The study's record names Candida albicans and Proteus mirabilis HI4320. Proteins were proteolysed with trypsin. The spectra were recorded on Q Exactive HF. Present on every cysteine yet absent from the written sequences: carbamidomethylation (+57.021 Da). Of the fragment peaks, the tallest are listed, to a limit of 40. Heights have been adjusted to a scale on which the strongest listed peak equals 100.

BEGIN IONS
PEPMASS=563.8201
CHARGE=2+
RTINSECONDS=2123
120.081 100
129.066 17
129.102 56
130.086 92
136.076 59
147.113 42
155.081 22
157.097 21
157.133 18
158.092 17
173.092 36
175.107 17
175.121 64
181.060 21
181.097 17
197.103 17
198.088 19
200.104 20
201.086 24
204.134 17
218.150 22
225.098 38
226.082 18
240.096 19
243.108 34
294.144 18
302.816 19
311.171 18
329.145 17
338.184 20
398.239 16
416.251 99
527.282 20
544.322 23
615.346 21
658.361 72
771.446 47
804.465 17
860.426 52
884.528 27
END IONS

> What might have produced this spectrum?
QNLINQQLR
How sure: 99%
Runners-up: none close

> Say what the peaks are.
y1 at 175.121, y4 at 544.322, y5 at 658.361, y6 at 771.446, y7 at 884.528, b2 at 243.108, y1-NH3 at 158.092, b2-H2O at 225.098, b2-NH3 at 226.082, b3-H2O at 338.184

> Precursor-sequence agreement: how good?
Theoretical m/z = 563.8200, thus error = +0.2 ppm.

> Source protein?
Periplasmic chaperone PpiD (ppiD, B4EU57, Proteus mirabilis), residues 158 to 166.

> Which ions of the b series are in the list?
b2.